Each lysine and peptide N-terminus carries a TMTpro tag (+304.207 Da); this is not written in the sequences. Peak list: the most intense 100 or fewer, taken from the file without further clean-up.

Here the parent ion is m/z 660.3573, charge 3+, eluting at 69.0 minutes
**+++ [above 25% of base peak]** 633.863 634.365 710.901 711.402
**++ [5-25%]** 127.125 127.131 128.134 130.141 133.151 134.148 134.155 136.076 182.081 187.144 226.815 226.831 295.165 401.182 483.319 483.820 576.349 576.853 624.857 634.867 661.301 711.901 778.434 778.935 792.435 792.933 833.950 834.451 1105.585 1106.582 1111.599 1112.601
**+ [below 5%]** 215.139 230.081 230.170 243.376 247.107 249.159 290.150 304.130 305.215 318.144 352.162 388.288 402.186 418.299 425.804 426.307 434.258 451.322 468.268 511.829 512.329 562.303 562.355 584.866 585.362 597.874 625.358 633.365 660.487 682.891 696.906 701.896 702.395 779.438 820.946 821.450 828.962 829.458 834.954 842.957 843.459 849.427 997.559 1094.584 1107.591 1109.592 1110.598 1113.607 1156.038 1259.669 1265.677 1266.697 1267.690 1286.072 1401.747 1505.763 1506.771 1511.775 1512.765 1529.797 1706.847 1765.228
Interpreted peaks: 182.081 -> y1; 295.165 -> y2; 418.299 -> b1; 425.804 -> b2^2; 483.319 -> b3^2; 511.829 -> b4^2; 576.349 -> b5^2; 633.863 -> b6^2; 710.901 -> b8^2; 792.435 -> b9^2; 842.957 -> b10^2; 624.857 -> b6-18^2; 701.896 -> b8-18^2; 833.950 -> b10-18^2; 187.144 -> TL-28 internal; 215.139 -> TL internal; 318.144 -> PGY internal; 136.076 -> Y immonium; 305.215 -> cleaved tag; 127.125 -> reporter; 127.131 -> reporter; 128.134 -> reporter; 130.141 -> reporter; 133.151 -> reporter; 134.148 -> reporter; 134.155 -> reporter; 426.307 -> b2^2 13C; 483.820 -> b3^2 13C; 512.329 -> b4^2 13C; 576.853 -> b5^2 13C; 625.358 -> b6-18^2 13C; 634.365 -> b6^2 13C; 634.867 -> b6^2 13C2; 702.395 -> b8-18^2 13C; 711.402 -> b8^2 13C; 711.901 -> b8^2 13C2; 792.933 -> b9^2 13C; 834.451 -> b10-18^2 13C; 834.954 -> b10-18^2 13C2
Putative peptide: LKDGEDPGYTLY, probability 0.99
Mods: only the fixed ones | Theoretical neutral mass: 1978.0545 Da | Mass error: -2.2 ppm | Matched intensity: 74% | Bonds covered: 10 of 11 | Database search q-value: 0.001

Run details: Proteins were cut into peptides with trypsin. Data acquired on Orbitrap Fusion Lumos.